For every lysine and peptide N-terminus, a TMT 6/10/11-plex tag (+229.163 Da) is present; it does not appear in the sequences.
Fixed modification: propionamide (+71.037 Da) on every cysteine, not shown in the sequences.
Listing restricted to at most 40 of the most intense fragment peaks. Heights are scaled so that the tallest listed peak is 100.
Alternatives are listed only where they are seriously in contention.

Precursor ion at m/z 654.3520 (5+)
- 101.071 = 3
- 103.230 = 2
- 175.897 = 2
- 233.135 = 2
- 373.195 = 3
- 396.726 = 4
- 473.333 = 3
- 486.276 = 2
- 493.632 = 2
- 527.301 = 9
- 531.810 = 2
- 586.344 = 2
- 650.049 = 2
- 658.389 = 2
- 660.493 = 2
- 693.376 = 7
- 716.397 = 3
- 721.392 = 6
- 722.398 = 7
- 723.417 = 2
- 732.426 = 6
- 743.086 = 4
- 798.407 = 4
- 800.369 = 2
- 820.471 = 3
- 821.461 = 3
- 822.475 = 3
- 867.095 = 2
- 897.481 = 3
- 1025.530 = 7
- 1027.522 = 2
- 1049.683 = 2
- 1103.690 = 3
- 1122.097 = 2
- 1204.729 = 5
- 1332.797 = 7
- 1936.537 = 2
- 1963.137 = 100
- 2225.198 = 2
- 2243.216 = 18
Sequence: EPAPCVQPPTVEANAMQTGDKTPK (90%)
Error: -0.4 ppm
Explained intensity: 31%
Cleavages seen: 9 of 23
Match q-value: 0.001
Protein match: Breast carcinoma-amplified sequence 1 homolog (Bcas1, Q80YN3)
Neutral mass: 3266.724 Da
Stretches of unproven order: E1-A3, P4-C5, P8-A15, G19-T22, P23-K24
Fragment annotation: 473.333 is y2; 1103.690 is y6; 1204.729 is y7; 1332.797 is y8; 732.426 is y9++; 2243.216 is y17; 1122.097 is y17++; 527.301 is b3; 798.407 is b5; 897.481 is b6; 1025.530 is b7; 658.389 is y8-NH3++; 723.417 is y9-H2O++; 2225.198 is y17-H2O; 101.071 is imm. Q

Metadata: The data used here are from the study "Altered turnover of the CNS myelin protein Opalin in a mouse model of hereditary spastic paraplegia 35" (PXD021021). The sample material stems from Mus musculus. Myelin purified from brain by sucrose gradient; acetone precipitation, DTT reduction, acrylamide alkylation, trypsin digestion, TMTsixplex labelling, OFFGEL fractionation (12 fractions), StageTip desalting; Easy-nLC C18 60 min gradient, Orbitrap Velos HCD top10. Recorded for this sample: material: brain myelin; mixed conditions: wild type and FA2H knockout at 6, 13 and 17 months. Protease used: trypsin. Acquisition instrument: LTQ Orbitrap Velos. Note that fragments of known charge are reported as if singly charged.